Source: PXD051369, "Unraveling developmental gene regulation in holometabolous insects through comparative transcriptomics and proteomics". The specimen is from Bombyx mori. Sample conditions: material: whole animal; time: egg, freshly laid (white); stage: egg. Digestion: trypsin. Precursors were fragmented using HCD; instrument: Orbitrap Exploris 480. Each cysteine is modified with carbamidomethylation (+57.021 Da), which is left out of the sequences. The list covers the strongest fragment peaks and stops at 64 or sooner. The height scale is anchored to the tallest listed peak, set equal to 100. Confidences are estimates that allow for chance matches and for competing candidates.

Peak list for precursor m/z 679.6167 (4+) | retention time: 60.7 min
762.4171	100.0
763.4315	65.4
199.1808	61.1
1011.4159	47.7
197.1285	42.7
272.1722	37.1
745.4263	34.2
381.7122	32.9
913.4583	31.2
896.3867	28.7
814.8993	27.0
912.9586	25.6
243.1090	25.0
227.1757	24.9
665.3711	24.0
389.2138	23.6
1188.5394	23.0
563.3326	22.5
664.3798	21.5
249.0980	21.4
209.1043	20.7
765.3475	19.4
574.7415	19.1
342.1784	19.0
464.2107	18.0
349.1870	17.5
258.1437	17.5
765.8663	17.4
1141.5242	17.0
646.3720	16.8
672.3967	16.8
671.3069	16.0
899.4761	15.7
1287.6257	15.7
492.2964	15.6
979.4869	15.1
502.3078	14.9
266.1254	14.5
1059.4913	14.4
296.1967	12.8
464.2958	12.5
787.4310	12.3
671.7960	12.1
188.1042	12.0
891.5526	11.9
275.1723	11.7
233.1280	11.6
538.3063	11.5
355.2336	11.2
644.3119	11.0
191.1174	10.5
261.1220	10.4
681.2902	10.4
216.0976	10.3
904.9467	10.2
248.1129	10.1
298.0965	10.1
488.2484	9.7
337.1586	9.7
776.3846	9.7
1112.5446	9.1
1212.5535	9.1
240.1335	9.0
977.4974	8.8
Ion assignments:
ion	m/z
y2	275.1723
y3	389.2138
y4	502.3078
y5	665.3711
y6	762.4171
y6^2	381.7122
y7	899.4761
y8	1059.4913
y9	1188.5394
y10	1287.6257
y10^2	644.3119
y12^2	765.3475
y13^2	814.8993
y15^2	912.9586
b2	227.1757
b3	355.2336
b4	492.2964
b5	563.3326
b6	664.3798
b7	763.4315
b8	891.5526
y2-NH3	258.1437
b6-H2O	646.3720
b7-H2O	745.4263
a2	199.1808
a4	464.2958
internal PV	197.1285
internal HA	209.1043
internal PY-CO	233.1280
internal NQ	243.1090
internal PY	261.1220
internal QH	266.1254
internal PVV	296.1967
internal CH	298.0965
internal VNQ	342.1784
internal PYLN	488.2484
y15^2 13C	913.4583
Proposed sequence: LLQHATVKPVVNQVECHPYLNQK
How sure: high, 99%
Not ruled out: none in contention
Mods: only the fixed ones
Chemical formula: C121H195N35O34S
Precursor mass error: +1.9 ppm
Explained intensity: 67%
Bond coverage: 18 of 22
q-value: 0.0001
Precursor neutral mass: 2714.438 Da